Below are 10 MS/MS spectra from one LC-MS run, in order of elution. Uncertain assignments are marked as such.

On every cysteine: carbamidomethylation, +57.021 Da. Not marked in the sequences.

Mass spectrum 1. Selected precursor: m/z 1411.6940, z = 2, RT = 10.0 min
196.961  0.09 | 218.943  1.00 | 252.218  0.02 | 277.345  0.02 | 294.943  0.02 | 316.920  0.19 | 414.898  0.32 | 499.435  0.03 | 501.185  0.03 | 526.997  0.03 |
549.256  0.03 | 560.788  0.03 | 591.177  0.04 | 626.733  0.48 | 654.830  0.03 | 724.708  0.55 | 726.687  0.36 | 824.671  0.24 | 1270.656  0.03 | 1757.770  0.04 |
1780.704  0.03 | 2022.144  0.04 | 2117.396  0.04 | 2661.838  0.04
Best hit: no peptide assigned

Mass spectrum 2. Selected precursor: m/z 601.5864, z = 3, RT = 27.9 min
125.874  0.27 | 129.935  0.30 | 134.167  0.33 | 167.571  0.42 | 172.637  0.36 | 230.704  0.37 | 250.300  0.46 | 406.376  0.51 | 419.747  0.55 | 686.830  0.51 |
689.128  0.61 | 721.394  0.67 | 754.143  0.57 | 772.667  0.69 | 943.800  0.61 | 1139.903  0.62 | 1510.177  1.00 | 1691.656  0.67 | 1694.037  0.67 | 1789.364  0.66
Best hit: no peptide assigned

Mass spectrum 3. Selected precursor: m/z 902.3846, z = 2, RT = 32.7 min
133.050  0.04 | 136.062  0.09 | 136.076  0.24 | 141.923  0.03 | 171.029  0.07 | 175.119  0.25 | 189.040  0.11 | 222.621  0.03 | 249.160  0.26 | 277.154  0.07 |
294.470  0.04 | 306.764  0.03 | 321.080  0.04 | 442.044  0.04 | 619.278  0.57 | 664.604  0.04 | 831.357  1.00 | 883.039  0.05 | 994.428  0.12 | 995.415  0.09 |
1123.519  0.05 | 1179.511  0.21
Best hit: YLNSM[Oxidation]GQYPDNTNDR, 90%
Modified residues: oxidation on M5 | Share of listed intensity explained: 78% | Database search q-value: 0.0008 | Order taken from the database: Y1-L2, N3-M5, G6-Q7, P9-D10, N11-D14
Interpreted peaks:
133.050  0.04 ? | 136.062  0.09 ? | 136.076  0.24 Imm-Y | 141.923  0.03 ? | 171.029  0.07 ? | 175.119  0.25 y1 | 189.040  0.11 ? | 222.621  0.03 ? | 249.160  0.26 a2 | 277.154  0.07 b2 |
294.470  0.04 ? | 306.764  0.03 ? | 321.080  0.04 ? | 442.044  0.04 ? | 619.278  0.57 y5 | 664.604  0.04 ? | 831.357  1.00 y7 | 883.039  0.05 ? | 994.428  0.12 y8 | 995.415  0.09 ? |
1123.519  0.05 ? | 1179.511  0.21 y10

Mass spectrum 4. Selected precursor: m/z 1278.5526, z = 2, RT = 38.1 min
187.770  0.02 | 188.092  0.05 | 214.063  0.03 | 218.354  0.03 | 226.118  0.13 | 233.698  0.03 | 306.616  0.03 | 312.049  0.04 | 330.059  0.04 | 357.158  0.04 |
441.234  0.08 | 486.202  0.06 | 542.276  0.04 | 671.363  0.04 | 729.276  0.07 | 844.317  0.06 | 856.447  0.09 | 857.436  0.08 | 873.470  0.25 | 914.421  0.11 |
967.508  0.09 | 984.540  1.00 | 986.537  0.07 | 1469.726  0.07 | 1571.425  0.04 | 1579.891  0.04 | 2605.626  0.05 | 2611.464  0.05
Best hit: RFHTLSGGKPQMEGADDYTESDD, 90%
Modified residues: none | Share of listed intensity explained: 62% | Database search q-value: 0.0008 | Order taken from the database: R1-H3, L5-G8, P10-E13, G14-D17, Y18-D23
Interpreted peaks:
187.770  0.02 ? | 188.092  0.05 ? | 214.063  0.03 ? | 218.354  0.03 ? | 226.118  0.13 int PQ | 233.698  0.03 ? | 306.616  0.03 ? | 312.049  0.04 ? | 330.059  0.04 ? | 357.158  0.04 int PQM |
441.234  0.08 b3 | 486.202  0.06 int PQME | 542.276  0.04 b4 | 671.363  0.04 ? | 729.276  0.07 ? | 844.317  0.06 ? | 856.447  0.09 b8 | 857.436  0.08 ? | 873.470  0.25 ? | 914.421  0.11 b17^2 |
967.508  0.09 b9-NH3 | 984.540  1.00 b9 | 986.537  0.07 ? | 1469.726  0.07 b13 | 1571.425  0.04 ? | 1579.891  0.04 ? | 2605.626  0.05 ? | 2611.464  0.05 ?

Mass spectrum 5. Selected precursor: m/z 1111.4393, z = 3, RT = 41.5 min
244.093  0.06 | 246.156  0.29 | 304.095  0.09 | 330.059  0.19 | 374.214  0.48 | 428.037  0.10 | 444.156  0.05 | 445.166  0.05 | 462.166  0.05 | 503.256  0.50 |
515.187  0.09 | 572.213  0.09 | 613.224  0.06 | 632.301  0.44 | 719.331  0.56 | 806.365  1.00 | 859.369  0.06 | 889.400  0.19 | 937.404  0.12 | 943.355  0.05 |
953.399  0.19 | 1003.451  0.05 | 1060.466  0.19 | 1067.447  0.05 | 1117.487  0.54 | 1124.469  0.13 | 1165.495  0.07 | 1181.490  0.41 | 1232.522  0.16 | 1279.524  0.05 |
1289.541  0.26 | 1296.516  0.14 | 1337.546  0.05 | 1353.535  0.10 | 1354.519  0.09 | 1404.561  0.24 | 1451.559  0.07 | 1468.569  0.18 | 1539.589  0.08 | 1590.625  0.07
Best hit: NASNDGSEGGMLNGAGTGM[Oxidation]DANGNGNM[Oxidation]SSEEQAR, 50% / NASNDGSEGGM[Oxidation]LNGAGTGMDANGNGNM[Oxidation]SSEEQAR, 40%
Too few site-determining ions to place the modification firmly.
Interpreted peaks for the first candidate:
244.093  0.06 int EGG | 246.156  0.29 y2 | 304.095  0.09 ? | 330.059  0.19 ? | 374.214  0.48 y3 | 428.037  0.10 ? | 444.156  0.05 ? | 445.166  0.05 ? | 462.166  0.05 ? | 503.256  0.50 y4 |
515.187  0.09 ? | 572.213  0.09 ? | 613.224  0.06 ? | 632.301  0.44 y5 | 719.331  0.56 y6 | 806.365  1.00 y7 | 859.369  0.06 ? | 889.400  0.19 y8-CH4SO | 937.404  0.12 ? | 943.355  0.05 ? |
953.399  0.19 y8 | 1003.451  0.05 ? | 1060.466  0.19 y10-CH4SO | 1067.447  0.05 y9 | 1117.487  0.54 ? | 1124.469  0.13 y10 | 1165.495  0.07 ? | 1181.490  0.41 ? | 1232.522  0.16 ? | 1279.524  0.05 y26^2 |
1289.541  0.26 ? | 1296.516  0.14 ? | 1337.546  0.05 ? | 1353.535  0.10 ? | 1354.519  0.09 ? | 1404.561  0.24 ? | 1451.559  0.07 ? | 1468.569  0.18 ? | 1539.589  0.08 ? | 1590.625  0.07 b18

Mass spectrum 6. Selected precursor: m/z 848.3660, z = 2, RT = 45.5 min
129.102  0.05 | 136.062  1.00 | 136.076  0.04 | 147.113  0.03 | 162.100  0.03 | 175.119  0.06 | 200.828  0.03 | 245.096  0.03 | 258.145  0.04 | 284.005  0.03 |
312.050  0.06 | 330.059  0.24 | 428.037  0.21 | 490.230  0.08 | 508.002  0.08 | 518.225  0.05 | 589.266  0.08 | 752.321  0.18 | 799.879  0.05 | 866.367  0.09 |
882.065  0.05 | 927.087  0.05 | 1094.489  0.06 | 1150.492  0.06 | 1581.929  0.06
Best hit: no peptide assigned

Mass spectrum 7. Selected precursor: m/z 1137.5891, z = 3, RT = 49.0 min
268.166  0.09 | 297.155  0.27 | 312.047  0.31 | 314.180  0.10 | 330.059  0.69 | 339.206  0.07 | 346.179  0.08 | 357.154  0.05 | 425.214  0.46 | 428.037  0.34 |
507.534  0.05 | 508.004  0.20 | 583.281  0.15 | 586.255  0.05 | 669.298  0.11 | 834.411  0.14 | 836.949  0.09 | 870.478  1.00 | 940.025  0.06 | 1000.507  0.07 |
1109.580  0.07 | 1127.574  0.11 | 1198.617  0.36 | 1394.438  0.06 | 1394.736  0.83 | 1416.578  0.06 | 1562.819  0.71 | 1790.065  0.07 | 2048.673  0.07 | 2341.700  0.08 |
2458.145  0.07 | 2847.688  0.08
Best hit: SAPQAQPIQPMQTQTIQPAPVAQEPVQTVNGR, 60%
Interpreted peaks:
268.166  0.09 int APV | 297.155  0.27 int APQ | 312.047  0.31 ? | 314.180  0.10 ? | 330.059  0.69 ? | 339.206  0.07 ? | 346.179  0.08 y3 | 357.154  0.05 ? | 425.214  0.46 int PQAQ | 428.037  0.34 ? |
507.534  0.05 ? | 508.004  0.20 ? | 583.281  0.15 b6 | 586.255  0.05 ? | 669.298  0.11 ? | 834.411  0.14 ? | 836.949  0.09 y16-H2O^2 | 870.478  1.00 y8 | 940.025  0.06 ? | 1000.507  0.07 b10-H2O |
1109.580  0.07 y10-H2O | 1127.574  0.11 y10 | 1198.617  0.36 y11 | 1394.438  0.06 ? | 1394.736  0.83 y13 | 1416.578  0.06 ? | 1562.819  0.71 y15 | 1790.065  0.07 ? | 2048.673  0.07 ? | 2341.700  0.08 ? |
2458.145  0.07 ? | 2847.688  0.08 ?

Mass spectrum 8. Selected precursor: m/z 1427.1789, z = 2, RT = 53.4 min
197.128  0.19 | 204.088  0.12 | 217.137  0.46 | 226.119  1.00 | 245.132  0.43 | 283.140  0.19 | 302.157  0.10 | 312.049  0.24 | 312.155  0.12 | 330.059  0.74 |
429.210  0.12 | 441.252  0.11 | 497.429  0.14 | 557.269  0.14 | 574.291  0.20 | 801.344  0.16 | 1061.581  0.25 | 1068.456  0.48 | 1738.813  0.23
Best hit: MILTDGKPTVDDDTGLISYEDQQGNK, 60%
Interpreted peaks:
197.128  0.19 ? | 204.088  0.12 ? | 217.137  0.46 a2 | 226.119  1.00 ? | 245.132  0.43 b2 | 283.140  0.19 ? | 302.157  0.10 ? | 312.049  0.24 ? | 312.155  0.12 ? | 330.059  0.74 ? |
429.210  0.12 y4-NH3 | 441.252  0.11 b4-H2O | 497.429  0.14 ? | 557.269  0.14 y5-NH3 | 574.291  0.20 b5 | 801.344  0.16 y7-NH3 | 1061.581  0.25 ? | 1068.456  0.48 y9 | 1738.813  0.23 ?

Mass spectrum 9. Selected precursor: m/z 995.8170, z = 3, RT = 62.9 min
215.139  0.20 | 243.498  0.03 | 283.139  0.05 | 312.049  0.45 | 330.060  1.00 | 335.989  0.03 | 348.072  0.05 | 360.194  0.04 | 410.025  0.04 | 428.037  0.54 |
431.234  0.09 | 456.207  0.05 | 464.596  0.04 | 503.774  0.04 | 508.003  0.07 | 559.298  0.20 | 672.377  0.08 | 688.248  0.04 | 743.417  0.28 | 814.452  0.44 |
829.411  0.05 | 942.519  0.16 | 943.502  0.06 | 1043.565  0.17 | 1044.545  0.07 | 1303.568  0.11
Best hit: TLLM[Oxidation]DEQDHGFPVSGDALTQAAIQAANR, 50% / TLLMDEQDHGYPVSGDALTQAAIQAANR, 35%
The evidence is split between these peptides.
Interpreted peaks for the first candidate:
215.139  0.20 b2 | 243.498  0.03 ? | 283.139  0.05 ? | 312.049  0.45 ? | 330.060  1.00 ? | 335.989  0.03 ? | 348.072  0.05 ? | 360.194  0.04 y3 | 410.025  0.04 ? | 428.037  0.54 ? |
431.234  0.09 y4 | 456.207  0.05 int PVSGD | 464.596  0.04 ? | 503.774  0.04 ? | 508.003  0.07 ? | 559.298  0.20 y5 | 672.377  0.08 y6 | 688.248  0.04 ? | 743.417  0.28 y7 | 814.452  0.44 y8 |
829.411  0.05 ? | 942.519  0.16 y9 | 943.502  0.06 ? | 1043.565  0.17 y10 | 1044.545  0.07 ? | 1303.568  0.11 b11

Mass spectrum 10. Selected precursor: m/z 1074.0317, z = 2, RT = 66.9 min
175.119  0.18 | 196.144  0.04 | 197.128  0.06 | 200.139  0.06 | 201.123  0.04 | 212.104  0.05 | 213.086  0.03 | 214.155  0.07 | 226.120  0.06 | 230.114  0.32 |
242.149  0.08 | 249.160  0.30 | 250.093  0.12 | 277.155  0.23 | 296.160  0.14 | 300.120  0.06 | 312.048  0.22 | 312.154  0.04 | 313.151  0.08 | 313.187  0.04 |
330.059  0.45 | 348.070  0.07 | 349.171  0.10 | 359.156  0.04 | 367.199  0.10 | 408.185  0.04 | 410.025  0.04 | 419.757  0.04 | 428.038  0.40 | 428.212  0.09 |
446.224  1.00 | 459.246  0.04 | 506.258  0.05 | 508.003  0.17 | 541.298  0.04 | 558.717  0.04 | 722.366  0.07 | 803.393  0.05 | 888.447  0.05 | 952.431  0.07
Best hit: YLTQLGSGLTEFDYLPSDK, 90%
Modified residues: none | Share of listed intensity explained: 39% | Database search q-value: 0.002 | Order taken from the database: Y1-L2, T3-Q4, L5-D13, Y14-L15, S17-K19
Interpreted peaks:
175.119  0.18 ? | 196.144  0.04 ? | 197.128  0.06 ? | 200.139  0.06 ? | 201.123  0.04 ? | 212.104  0.05 ? | 213.086  0.03 ? | 214.155  0.07 ? | 226.120  0.06 ? | 230.114  0.32 ? |
242.149  0.08 ? | 249.160  0.30 a2 | 250.093  0.12 ? | 277.155  0.23 b2 | 296.160  0.14 ? | 300.120  0.06 int PSD | 312.048  0.22 ? | 312.154  0.04 ? | 313.151  0.08 ? | 313.187  0.04 ? |
330.059  0.45 ? | 348.070  0.07 ? | 349.171  0.10 y3 | 359.156  0.04 ? | 367.199  0.10 ? | 408.185  0.04 ? | 410.025  0.04 ? | 419.757  0.04 ? | 428.038  0.40 ? | 428.212  0.09 y4-H2O |
446.224  1.00 y4 | 459.246  0.04 ? | 506.258  0.05 b4 | 508.003  0.17 ? | 541.298  0.04 y5-H2O | 558.717  0.04 ? | 722.366  0.07 y6 | 803.393  0.05 b8-NH3 | 888.447  0.05 ? | 952.431  0.07 ?

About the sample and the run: Protein cleavage by trypsin.